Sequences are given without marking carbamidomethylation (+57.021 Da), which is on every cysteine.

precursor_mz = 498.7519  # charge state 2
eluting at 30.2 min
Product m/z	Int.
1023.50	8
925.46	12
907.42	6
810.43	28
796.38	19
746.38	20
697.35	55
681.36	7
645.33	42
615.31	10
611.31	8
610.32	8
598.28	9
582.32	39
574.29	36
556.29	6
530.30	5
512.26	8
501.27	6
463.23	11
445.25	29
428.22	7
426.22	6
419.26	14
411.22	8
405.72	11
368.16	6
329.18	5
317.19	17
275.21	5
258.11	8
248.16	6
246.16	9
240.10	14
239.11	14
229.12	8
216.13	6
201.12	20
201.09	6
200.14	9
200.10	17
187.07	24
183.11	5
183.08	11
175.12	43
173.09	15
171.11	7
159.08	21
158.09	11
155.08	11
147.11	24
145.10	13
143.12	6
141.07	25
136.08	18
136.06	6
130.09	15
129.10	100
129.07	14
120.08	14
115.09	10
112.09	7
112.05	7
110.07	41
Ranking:
* ADLDYGSKK 0.99
Modified residues: none | Mass error: -3.1 ppm | Cleavages seen: 7 of 8 | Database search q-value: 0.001 | Observed mass: 995.489 Da | Stretches of unproven order: G6-S7
What each peak is: 147.11 y1; 275.21 y2; 419.26 y4; 582.32 y5; 697.35 y6; 810.43 y7; 405.72 y7++; 925.46 y8; 463.23 y8++; 187.07 b2; 129.10 y1-H2O; 130.09 y1-NH3; 159.08 a2; 136.08 Imm-Y
Likely co-fragmented peptide: AQDAAQYTK (2+), giving 200.10 b2; 248.16 y2; 411.22 y3; 610.32 y5; 681.36 y6; 796.38 y7

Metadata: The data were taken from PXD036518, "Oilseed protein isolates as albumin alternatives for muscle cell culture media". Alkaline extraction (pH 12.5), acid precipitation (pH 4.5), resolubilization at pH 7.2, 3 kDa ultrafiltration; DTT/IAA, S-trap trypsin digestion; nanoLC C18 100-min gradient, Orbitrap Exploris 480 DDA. Conditions of this sample: organism: Brassica napus; material: rapeseed protein isolate; extract: alkaline extraction, acid precipitation, soluble at pH 7.2, ultrafiltration 3 kDa. Peptides were produced with trypsin as the protease. Instrument used: Orbitrap Exploris 480. Fragmentation used: HCD.